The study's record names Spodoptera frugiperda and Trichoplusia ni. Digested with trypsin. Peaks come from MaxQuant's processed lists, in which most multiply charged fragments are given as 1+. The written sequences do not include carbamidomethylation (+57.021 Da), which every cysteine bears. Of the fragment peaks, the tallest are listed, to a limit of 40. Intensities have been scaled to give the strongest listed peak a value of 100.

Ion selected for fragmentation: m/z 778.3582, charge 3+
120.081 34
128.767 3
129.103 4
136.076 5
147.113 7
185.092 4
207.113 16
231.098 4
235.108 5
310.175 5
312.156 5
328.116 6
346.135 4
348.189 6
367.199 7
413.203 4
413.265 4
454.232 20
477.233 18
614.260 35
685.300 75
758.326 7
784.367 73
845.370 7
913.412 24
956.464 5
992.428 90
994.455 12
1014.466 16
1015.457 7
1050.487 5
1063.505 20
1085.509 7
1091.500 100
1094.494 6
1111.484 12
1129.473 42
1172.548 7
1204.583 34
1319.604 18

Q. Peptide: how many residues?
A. Length: 20 residues.

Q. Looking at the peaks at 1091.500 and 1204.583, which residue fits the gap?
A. Here the gap is 113.083, a match for leucine or isoleucine (L/I) with its residue mass of 113.084.

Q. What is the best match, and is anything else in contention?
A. FSELERDDVLDTEVACSGYK [very high, 99%]

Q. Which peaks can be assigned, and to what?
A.
b9: 1091.500
b8: 992.428
y6: 685.300
y7: 784.367
y10: 1129.473
y5: 614.260
b10: 1204.583
immonium F: 120.081
y8: 913.412
a9: 1063.505
y4: 454.232
b11: 1319.604
b4: 477.233
a2: 207.113
y9: 1014.466
y10-H2O: 1111.484
y3: 367.199
y1: 147.113
b2: 235.108
immonium Y: 136.076
y2: 310.175
y1-H2O: 129.103
b3-H2O: 346.135
TE internal: 231.098

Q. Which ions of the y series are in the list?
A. y1, y2, y3, y4, y5, y6, y7, y8, y9 and y10.

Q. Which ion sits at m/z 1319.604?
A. The ion b11 gives the peak at m/z 1319.604; it corresponds to the first 11 residues (FSELERDDVLD), charge 1+.